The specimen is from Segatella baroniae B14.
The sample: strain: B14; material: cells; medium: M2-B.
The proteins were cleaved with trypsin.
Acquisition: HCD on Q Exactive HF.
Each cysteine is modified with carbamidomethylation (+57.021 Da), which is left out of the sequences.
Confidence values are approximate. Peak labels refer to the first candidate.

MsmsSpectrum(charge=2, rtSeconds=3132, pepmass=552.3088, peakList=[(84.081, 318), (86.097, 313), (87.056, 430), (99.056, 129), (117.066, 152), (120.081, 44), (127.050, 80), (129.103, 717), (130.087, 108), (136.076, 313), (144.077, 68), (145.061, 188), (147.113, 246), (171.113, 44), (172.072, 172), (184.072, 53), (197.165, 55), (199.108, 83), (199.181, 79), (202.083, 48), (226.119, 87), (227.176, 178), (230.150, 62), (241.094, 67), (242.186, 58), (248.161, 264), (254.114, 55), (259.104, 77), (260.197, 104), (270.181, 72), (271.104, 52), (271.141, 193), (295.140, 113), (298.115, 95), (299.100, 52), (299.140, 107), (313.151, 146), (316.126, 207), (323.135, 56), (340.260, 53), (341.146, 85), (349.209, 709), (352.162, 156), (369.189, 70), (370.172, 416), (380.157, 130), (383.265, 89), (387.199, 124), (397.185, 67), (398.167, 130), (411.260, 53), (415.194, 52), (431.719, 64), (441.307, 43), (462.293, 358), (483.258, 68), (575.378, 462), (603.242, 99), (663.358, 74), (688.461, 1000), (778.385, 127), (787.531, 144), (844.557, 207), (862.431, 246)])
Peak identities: 147.113: y1, 260.197: y2, 862.431: y7, 431.719: y7++, 242.186: b2, 129.103: y1-H2O, 130.087: y1-NH3, 84.081: Imm-K-NH3, 86.097: Imm-L/I, 120.081: Imm-F
First choice: KLPDQFDLK
Estimated probability: 0.90
Mods: none; Formula: C51H82N12O15; Theoretical neutral mass: 1102.6023 Da; Explained intensity: 21%; Bond coverage: 3 of 8; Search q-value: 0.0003; Protein match: Putative lipoprotein (PBR_2761, D8DZ48); Protein's organism: Segatella baroniae; Order not shown by the fragments: K1-L2, P3-D7
Likely also present: GSNGVILITTK [z=2] - 145.061: b2, 248.161: y2, 259.104: b3, 316.126: b4, 349.209: y3, 415.194: b5, 462.293: y4, 575.378: y5, 688.461: y6, 787.531: y7